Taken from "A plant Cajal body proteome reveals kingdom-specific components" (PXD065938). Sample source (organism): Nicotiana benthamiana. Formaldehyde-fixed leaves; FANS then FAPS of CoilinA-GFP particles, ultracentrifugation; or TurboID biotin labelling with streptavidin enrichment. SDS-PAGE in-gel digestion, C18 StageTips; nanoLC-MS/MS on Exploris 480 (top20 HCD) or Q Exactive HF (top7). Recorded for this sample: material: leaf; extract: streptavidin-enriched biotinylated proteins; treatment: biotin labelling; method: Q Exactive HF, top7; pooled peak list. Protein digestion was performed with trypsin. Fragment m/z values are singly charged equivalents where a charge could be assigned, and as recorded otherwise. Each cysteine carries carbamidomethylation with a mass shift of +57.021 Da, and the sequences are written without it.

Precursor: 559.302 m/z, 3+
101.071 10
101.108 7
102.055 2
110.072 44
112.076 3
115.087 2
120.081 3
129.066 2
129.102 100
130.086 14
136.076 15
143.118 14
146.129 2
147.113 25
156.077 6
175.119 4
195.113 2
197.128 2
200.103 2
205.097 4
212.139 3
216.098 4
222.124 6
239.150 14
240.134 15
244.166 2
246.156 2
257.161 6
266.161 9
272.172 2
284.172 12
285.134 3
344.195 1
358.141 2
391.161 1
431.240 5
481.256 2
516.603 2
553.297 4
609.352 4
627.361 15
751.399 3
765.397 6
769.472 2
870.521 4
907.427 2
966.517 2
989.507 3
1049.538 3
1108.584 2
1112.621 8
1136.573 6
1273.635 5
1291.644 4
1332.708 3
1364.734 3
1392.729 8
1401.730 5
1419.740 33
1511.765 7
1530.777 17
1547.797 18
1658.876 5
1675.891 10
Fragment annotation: 147.113 -> y1 +K; 284.172 -> y2 +H; 431.240 -> y3 +F; 769.472 -> y6 +KPI; 870.521 -> y7 +T; 1112.621 -> y10 +GGQ; 1332.708 -> y12 +GY; 1419.740 -> y13 +S; 1547.797 -> y14 +Q; 516.603 -> y14 3+; 257.161 -> b2 +KQ; 344.195 -> b3 +S; 907.427 -> b9; 1392.729 -> b13; 765.397 -> b14 2+ +H; 129.102 -> y1-H2O; 130.086 -> y1-NH3; 266.161 -> y2-H2O; 1401.730 -> y13-H2O; 1530.777 -> y14-NH3; 239.150 -> b2-H2O; 240.134 -> b2-NH3; 120.081 -> b2-H2O 2+; 1511.765 -> b14-H2O; 101.108 -> a1; 1364.734 -> a13; 553.297 -> precursor-H2O 3+; 1675.891 -> precursor; 216.098 -> internal-QS; 285.134 -> internal-FH; 101.071 -> Q immonium; 110.072 -> H immonium; 136.076 -> Y immonium
Assignment: KQSGYGGQTKPIFHK [99%]
Formula: C76H118N22O21; Monoisotopic mass: 1674.8842 Da; Cleavages seen: 9 of 14; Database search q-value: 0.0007; Protein: 60S ribosomal protein L44-like (LOC104219623, A0A1U7VKU7); Location: 69-83; Observed mass: 1674.884 Da; Order taken from the database: G4-Y5, G6-Q8, K10-I12